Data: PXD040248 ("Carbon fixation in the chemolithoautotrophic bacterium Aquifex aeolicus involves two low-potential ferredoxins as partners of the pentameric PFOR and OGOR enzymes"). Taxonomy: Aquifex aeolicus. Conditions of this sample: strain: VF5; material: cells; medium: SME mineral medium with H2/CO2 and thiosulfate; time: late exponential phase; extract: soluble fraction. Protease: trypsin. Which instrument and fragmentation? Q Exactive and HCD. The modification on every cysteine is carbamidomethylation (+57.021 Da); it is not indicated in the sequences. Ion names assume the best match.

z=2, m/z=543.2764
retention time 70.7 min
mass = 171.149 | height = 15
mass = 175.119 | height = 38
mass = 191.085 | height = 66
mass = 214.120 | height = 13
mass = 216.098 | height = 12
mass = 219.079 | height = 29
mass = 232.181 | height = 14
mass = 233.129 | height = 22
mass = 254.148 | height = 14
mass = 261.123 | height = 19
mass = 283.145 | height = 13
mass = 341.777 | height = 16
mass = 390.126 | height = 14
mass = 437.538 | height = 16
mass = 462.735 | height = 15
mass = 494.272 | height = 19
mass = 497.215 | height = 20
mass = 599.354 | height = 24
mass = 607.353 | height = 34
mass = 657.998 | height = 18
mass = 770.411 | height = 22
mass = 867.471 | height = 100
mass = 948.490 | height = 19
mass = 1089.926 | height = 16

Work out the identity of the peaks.
- 175.119: y1
- 191.085: a2
- 219.079: b2
- 233.129: int(PY-CO)
- 261.123: int(PY)
- 494.272: y4
- 607.353: y5
- 770.411: y6
- 867.471: y7

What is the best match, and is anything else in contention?
M[+15.9949]APYIYGVR
Confidence in the match: 0.99

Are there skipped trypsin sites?
None.

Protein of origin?
Small ribosomal subunit protein uS2 (rpsB, O67809), residues 27 to 35.